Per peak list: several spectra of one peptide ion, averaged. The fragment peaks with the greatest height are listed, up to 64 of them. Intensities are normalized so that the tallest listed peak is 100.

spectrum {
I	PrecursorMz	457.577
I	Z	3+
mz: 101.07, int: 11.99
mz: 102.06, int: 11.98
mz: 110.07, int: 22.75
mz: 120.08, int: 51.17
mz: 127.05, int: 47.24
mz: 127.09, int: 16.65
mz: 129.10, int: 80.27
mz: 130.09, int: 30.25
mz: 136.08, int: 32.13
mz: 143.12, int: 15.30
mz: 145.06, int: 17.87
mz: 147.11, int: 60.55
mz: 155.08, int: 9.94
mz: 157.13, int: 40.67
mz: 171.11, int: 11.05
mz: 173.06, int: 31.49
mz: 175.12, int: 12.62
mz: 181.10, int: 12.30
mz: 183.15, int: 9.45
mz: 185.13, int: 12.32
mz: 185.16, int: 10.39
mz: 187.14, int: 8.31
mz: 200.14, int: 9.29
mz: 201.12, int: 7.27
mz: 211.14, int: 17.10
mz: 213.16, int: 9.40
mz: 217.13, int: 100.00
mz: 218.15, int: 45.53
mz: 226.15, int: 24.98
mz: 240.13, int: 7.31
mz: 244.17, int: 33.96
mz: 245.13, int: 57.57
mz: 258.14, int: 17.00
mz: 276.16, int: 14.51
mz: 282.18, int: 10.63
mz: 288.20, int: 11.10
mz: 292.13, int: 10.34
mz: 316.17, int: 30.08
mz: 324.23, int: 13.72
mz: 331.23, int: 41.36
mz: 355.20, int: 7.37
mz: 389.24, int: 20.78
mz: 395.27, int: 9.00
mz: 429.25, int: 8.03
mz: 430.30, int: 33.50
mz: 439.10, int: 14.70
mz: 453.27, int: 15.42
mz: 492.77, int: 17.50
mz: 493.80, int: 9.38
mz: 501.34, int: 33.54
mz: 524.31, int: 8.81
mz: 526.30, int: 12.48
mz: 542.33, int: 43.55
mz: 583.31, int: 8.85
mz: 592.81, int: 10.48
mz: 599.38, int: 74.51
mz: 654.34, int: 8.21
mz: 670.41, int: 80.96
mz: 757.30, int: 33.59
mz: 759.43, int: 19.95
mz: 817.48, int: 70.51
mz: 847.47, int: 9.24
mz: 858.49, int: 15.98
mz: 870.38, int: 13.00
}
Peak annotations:
102.06  E immonium
129.10  y1-18
130.09  y1-17
145.06  a2
147.11  y1
173.06  b2
200.14  y2-18
201.12  y2-17
218.15  y2
331.23  y3
355.20  PKE internal
430.30  y4
493.80  y9^2
501.34  y5
542.33  y10^2
583.31  PKEDL internal
654.34  PKEDLA internal
757.30  b7
858.49  y8
870.38  b8
Plausible peptides:
1. GDDPKEDLAVLAK, 0.99
PTMs: none
Molecular formula: C59H99N15O22
Matched intensity: 34%
Bonds covered: 10 of 12
Source protein: Inner membrane lipoprotein DcrB (dcrB, P0AEE1)
Stretches of unproven order: G1-D2, E6-D7

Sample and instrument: The biological material was derived from Escherichia coli. Frag. method: HCD.